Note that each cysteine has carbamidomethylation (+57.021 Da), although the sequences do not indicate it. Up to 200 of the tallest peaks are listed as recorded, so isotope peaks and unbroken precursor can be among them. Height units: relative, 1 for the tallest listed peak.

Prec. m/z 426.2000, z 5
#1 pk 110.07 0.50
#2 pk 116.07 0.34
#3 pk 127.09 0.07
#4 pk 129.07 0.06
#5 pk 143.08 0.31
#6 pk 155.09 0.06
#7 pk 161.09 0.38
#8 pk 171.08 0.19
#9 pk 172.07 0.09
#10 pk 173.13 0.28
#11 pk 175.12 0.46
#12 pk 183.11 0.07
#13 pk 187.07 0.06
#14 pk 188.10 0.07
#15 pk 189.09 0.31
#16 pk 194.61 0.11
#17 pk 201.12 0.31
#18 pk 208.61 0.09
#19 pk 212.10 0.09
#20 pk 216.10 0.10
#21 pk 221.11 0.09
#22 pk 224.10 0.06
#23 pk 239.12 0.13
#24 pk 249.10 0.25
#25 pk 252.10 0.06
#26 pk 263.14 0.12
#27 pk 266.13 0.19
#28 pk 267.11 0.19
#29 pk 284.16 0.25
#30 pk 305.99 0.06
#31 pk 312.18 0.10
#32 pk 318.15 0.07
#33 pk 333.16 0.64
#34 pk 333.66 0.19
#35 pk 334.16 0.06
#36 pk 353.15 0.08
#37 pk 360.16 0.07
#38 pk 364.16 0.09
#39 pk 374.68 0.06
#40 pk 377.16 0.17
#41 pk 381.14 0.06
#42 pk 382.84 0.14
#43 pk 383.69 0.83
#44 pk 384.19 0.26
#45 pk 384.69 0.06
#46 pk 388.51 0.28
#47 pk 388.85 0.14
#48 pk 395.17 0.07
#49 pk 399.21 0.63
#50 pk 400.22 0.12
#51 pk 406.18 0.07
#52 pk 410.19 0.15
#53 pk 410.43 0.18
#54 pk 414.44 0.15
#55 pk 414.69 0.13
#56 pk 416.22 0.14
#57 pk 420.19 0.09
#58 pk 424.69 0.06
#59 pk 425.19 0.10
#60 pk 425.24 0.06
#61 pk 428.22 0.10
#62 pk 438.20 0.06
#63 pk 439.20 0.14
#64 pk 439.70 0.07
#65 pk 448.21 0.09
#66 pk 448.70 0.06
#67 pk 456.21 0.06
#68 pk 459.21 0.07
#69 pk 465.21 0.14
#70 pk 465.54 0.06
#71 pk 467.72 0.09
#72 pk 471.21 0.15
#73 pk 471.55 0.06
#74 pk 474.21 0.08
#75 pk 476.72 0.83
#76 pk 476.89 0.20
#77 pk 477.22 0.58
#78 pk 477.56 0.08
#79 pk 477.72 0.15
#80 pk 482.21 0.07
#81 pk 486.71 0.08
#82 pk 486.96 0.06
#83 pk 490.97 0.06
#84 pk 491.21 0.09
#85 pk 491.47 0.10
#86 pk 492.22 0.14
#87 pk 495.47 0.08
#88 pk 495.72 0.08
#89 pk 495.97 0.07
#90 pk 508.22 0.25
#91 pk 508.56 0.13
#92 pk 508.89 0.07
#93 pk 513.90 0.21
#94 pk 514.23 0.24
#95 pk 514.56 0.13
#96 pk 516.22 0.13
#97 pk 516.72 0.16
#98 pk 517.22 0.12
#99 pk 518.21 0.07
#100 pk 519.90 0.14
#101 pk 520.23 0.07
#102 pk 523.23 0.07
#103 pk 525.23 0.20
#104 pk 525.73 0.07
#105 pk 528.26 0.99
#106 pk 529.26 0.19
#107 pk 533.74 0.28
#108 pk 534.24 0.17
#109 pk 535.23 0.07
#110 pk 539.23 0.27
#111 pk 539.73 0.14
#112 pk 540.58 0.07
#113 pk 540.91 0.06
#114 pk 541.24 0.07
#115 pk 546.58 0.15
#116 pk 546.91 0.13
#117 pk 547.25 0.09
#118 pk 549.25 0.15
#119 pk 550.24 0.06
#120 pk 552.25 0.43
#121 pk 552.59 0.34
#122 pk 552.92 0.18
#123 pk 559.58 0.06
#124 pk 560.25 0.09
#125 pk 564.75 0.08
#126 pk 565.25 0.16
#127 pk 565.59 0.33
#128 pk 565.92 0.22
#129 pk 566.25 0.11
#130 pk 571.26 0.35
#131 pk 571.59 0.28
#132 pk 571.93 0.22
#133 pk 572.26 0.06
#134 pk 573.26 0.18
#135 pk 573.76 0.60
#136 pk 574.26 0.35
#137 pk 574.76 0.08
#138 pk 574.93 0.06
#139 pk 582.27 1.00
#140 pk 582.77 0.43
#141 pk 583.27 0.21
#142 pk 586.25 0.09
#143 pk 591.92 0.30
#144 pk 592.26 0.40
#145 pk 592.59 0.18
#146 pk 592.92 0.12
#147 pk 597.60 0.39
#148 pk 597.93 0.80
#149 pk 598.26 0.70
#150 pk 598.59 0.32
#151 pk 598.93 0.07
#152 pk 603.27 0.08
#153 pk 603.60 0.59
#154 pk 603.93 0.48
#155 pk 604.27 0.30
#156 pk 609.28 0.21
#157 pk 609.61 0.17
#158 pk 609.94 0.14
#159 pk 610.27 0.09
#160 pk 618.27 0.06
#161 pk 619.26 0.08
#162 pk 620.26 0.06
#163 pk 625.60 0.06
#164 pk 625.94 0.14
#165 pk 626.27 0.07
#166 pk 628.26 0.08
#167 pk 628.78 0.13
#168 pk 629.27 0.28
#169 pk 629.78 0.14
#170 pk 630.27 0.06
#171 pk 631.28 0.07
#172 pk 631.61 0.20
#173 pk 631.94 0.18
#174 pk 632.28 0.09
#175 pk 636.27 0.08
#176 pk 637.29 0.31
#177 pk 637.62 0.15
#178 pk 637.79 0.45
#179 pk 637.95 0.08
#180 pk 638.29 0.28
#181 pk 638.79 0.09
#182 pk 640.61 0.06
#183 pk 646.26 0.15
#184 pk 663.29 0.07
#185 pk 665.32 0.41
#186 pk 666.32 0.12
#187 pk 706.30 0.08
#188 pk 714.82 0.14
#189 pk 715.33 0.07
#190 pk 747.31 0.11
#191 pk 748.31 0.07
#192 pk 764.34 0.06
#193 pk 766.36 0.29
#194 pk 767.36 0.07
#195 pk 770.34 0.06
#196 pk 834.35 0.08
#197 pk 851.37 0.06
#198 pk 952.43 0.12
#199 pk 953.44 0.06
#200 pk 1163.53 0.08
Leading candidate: ISTNGPEHQPNGETHESHR (prob. 99%)
Mods: none
Formula: C86H131N31O33
Calculated mass: 2125.9526 Da
Precursor mass error: +5.2 ppm
Intensity explained: 56%
Protein: Calcium-activated chloride channel regulator 2 (CLCA2, Q9UQC9)
Organism: Homo sapiens
Neutral mass: 2125.964 Da
Marked peaks: y10++ (582.27), y4+ (528.26), y8++ (476.72), y6++ (383.69), y5++ (333.16), y3+ (399.21), y10-NH3++ (573.76), internal-HQPN (477.22), H immonium (110.07), y1+ (175.12), y11-NH3++ (637.79), y14+++ (552.25), y10++ iso1 (582.77), y5+ (665.32), internal-ST-CO (161.09), y15+++ (571.26), y10-NH3++ iso1 (574.26), y14+++ iso1 (552.59), internal-ST (189.09), b2+ (201.12), y11-H2O++ (637.29), y6+ (766.36), y15+++ iso1 (571.59), y10+++ (388.51), y11-NH3++ iso1 (638.29), a2+ (173.13), y9++ (533.74), y6++ iso1 (384.19), b3-H2O+ (284.16), internal-EH-H2O (249.10), y15+++ iso2 (571.93), y10++ iso2 (583.27), y16+++ (609.28), y12+++ (476.89), y9-NH3++ (525.23), internal-HQ (266.13), y5++ iso1 (333.66), internal-EH (267.11), y4+ iso1 (529.26), internal-ST-H2O (171.08), y14+++ iso2 (552.92), y10-H2O++ (573.26), y16+++ iso1 (609.61), internal-EHQ-H2O (377.16), y9++ iso1 (534.24), b8-NH3++ (410.19), y13+++ (519.90), y10+++ iso1 (388.85), y7-H2O++ (439.20), y16+++ iso2 (609.94), internal-PEHQ (492.22), b4+ (416.22), y12++ (714.82), internal-TH (239.12), y3+ iso1 (400.22), y5+ iso1 (666.32), y8+ (952.43), y2+ (312.18), internal-TN (216.10), internal-TH-H2O (221.11), y7++ (448.21), internal-PN (212.10), internal-PEH (364.16), y8-H2O++ (467.72), internal-NG (172.07), y11-NH3++ iso2 (638.79), b9-NH3++ (474.21), y10-NH3++ iso2 (574.76), internal-PNGETH (636.27), y10+ (1163.53), internal-TN-CO (188.10), internal-EHQ (395.17), y9-NH3++ iso1 (525.73), internal-STNG (360.16), y12++ iso1 (715.33), y6+ iso1 (767.36), y7-H2O++ iso1 (439.70), y8+++ (318.15), b2-H2O+ (183.11), y6-H2O++ (374.68), y5++ iso2 (334.16), y15+++ iso3 (572.26), b5-NH3+ (456.21), internal-GE (187.07), y6++ iso2 (384.69), y8+ iso1 (953.44), y13-H2O++ (770.34)

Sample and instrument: Taxonomy: Homo sapiens. Note that fragmentation was by HCD.